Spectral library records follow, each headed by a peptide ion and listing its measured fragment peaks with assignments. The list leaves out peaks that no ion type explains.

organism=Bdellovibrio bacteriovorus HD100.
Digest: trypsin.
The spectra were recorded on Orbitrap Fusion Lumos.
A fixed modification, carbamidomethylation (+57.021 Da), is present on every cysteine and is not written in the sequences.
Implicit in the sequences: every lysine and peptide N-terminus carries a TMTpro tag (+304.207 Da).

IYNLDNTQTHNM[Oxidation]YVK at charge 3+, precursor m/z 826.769
305.216: 20 (whole tag) / 390.303: 28 (a1) / 418.297: 60 (b1) / 451.319: 100 (y1) / 550.389: 54 (y2)
556.299: 44 (y6^2) / 581.358: 20 (b2) / 695.402: 51 (b3) / 713.450: 56 (y3) / 752.889: 26 (b10^2)
796.491: 31 (y4-CH4SO) / 805.437: 89 (parent-CH4SO^3) / 808.485: 24 (b4) / 809.910: 33 (b11^2) / 821.089: 21 (parent-NH3^3)
910.532: 47 (y5-CH4SO) / 923.514: 50 (b5) / 974.530: 16 (y5) / 1037.561: 35 (b6) / 1047.593: 17 (y6-CH4SO)
1121.577: 19 (b7-NH3) / 1138.605: 23 (b7) / 1266.664: 35 (b8) / 1367.716: 21 (b9)
Confidence: confident

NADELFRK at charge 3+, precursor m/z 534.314
305.214: 37 (whole tag) / 369.235: 9 (y3-NH3^2) / 419.257: 20 (b1) / 434.290: 25 (y4^2) / 451.320: 52 (y1)
490.295: 22 (b2) / 498.811: 100 (y5^2) / 575.813: 14 (b7^2) / 590.393: 33 (y2-NH3) / 605.321: 86 (b3)
734.360: 55 (b4) / 819.453: 8 (a5) / 847.450: 24 (b5) / 994.510: 7 (b6)
Confidence: confident

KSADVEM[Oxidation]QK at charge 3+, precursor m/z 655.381
305.213: 10 (whole tag) / 369.260: 7 (b1^2) / 412.776: 5 (b2^2) / 448.298: 5 (b3^2) / 451.319: 24 (y1)
505.810: 35 (b4^2) / 555.345: 14 (b5^2) / 562.355: 4 (y2-NH3) / 579.380: 13 (y2) / 619.866: 27 (b6^2)
634.049: 64 (parent-CH4SO^3) / 634.383: 100 (parent-CH4SO^3 iso1) / 726.416: 5 (y3) / 791.460: 6 (y4-CH4SO) / 890.526: 9 (y5-CH4SO)
1010.614: 8 (b4) / 1163.626: 6 (y8-CH4SO) / 1238.722: 7 (b6)
Confidence: confident